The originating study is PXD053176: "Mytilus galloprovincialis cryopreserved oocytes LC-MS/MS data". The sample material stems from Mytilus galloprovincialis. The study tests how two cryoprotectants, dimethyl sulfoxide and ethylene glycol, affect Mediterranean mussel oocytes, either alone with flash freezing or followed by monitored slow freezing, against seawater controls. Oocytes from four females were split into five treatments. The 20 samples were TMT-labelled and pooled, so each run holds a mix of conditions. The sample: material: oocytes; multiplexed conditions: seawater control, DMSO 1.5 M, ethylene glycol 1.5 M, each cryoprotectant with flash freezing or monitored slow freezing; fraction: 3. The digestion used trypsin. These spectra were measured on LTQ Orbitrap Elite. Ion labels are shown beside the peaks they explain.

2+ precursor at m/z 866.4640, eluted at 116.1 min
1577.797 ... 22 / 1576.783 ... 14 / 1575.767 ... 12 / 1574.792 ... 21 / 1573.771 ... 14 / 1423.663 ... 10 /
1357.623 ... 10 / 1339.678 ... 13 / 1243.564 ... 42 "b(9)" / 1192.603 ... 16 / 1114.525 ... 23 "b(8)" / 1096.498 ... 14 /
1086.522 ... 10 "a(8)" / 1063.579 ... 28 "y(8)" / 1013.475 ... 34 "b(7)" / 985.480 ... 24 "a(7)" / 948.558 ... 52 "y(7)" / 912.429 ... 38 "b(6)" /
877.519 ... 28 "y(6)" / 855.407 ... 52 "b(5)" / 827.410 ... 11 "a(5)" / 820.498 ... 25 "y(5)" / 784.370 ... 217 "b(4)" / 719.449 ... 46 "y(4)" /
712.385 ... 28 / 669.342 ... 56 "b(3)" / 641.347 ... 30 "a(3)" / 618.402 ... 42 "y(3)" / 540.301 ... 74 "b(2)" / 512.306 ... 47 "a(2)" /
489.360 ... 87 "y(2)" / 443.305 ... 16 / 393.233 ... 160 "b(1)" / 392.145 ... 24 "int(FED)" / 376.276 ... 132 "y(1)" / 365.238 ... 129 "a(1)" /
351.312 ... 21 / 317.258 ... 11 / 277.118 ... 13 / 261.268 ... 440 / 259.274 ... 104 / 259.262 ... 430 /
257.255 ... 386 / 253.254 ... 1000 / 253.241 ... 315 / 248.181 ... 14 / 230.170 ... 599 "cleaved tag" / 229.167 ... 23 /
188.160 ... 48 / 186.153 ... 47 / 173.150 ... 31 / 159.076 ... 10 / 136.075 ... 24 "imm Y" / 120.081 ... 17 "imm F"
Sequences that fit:
1) [+229.1629]-YFEDAGTTELK[+229.1629] 99%
Error: +0.1 ppm
Share of listed intensity explained: 40%
From protein: 26S proteasome regulatory subunit N5 (MGAL_10B047561, A0A8B6H6R5)
Precursor neutral mass: 1730.913 Da
Residues whose order the peaks leave open: none